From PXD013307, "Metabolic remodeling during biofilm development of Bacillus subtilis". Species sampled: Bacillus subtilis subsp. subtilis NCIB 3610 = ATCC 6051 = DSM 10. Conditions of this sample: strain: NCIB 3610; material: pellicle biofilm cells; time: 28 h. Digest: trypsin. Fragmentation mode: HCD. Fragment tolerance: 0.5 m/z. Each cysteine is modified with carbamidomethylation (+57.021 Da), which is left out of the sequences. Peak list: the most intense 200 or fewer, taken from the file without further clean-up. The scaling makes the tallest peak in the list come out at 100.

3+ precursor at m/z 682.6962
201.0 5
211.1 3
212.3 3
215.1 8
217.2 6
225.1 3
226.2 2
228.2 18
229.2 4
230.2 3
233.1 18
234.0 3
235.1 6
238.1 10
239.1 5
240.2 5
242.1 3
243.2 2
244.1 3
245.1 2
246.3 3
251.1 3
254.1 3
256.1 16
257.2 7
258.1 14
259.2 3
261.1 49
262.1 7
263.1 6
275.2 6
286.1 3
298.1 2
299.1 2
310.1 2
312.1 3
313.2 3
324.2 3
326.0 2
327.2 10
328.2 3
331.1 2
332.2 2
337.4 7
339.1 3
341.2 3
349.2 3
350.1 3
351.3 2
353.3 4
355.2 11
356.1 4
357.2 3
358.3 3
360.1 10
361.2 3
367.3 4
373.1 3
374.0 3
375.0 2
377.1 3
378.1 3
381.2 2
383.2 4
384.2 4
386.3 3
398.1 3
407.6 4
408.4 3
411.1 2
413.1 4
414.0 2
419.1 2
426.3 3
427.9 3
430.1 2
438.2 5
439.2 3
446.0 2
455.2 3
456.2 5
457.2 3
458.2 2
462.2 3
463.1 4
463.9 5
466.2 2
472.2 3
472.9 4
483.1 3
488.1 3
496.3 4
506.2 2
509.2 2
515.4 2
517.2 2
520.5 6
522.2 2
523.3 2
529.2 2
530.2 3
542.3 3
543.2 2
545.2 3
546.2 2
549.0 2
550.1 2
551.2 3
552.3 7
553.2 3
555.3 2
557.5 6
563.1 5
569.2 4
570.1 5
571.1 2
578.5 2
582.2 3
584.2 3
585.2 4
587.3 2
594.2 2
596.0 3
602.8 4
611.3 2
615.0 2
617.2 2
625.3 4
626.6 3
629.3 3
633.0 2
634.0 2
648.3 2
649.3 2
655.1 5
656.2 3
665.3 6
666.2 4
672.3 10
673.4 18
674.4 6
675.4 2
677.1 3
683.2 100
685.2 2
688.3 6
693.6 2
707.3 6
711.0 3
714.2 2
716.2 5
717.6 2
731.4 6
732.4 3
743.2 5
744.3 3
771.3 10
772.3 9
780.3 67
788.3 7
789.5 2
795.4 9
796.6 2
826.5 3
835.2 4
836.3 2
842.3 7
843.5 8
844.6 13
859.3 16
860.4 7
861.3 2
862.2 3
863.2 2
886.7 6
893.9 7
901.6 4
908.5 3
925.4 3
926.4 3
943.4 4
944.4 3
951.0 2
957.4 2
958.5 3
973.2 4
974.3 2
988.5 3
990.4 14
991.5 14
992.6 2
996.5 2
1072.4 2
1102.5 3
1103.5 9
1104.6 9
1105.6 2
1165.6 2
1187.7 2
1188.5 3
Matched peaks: 275.2 = y2, 673.4 = y5, 337.4 = y5^2+, 788.3 = y6, 859.3 = y7, 990.4 = y8, 1103.5 = y9, 552.3 = y9^2+, 688.3 = y12^2+, 731.4 = y13^2+, 780.3 = y14^2+, 893.9 = y16^2+, 261.1 = b2, 360.1 = b3, 672.3 = b6, 842.3 = b8, 886.7 = b16^2+, 258.1 = y2-17, 233.1 = a2, 361.2 = b3 isotope, 674.4 = y5 isotope, 789.5 = y6 isotope, 860.4 = y7 isotope
Putative IDs: {"MEVKPSAVTLMADRLEQK": 0.99}
Modifications: none | Elemental formula: C87H152N24O28S2 | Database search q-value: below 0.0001 | Protein match: HTH-type transcriptional repressor MdtR (mdtR, O32181) | Location: 61-78 | Protein's organism: Bacillus subtilis | Measured neutral mass: 2045.067 Da | Order taken from the database: M1-E2, A7-V8, R14-E16, Q17-K18